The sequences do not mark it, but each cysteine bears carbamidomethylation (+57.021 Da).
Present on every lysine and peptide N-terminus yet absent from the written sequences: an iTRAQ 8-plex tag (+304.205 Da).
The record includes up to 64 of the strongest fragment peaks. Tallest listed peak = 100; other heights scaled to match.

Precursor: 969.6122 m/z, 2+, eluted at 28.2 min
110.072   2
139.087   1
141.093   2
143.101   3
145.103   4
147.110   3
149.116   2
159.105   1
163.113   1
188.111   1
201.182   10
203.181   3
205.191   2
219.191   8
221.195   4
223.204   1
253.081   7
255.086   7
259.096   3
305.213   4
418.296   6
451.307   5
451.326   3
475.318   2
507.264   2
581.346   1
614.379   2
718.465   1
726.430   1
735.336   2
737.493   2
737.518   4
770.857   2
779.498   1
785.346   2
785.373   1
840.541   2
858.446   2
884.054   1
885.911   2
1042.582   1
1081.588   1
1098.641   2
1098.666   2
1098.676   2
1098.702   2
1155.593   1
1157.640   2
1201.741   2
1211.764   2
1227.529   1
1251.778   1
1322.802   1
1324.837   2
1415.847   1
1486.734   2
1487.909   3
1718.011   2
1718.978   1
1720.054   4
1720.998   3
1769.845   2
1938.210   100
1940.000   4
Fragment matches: 451.326: y1; 614.379: y2; 840.541: y4; 737.518: b1; 1098.676: b4; 1211.764: b5; 1324.837: b6; 1487.909: b7; 1938.210: p; 305.213: tag ion
Possible sequences: {"KVFDLLYK": "90%"}
PTMs: only the fixed ones
Molecular formula: C72[13C]21H152N19[15N]3O21
Theoretical neutral mass: 1937.2118 Da
Error: -1.0 ppm
Cleavages seen: 5 of 7
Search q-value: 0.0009
Order not fixed by the main ion series: V2-D4

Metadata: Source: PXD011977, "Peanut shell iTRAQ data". Sample from Arachis hypogaea. Conditions of this sample: run type: fraction series; material: shell; extract: high-pH reversed-phase peptide fraction; itraq channels: mixed treatment conditions. Digestion enzyme: trypsin. The data come from TripleTOF 5600.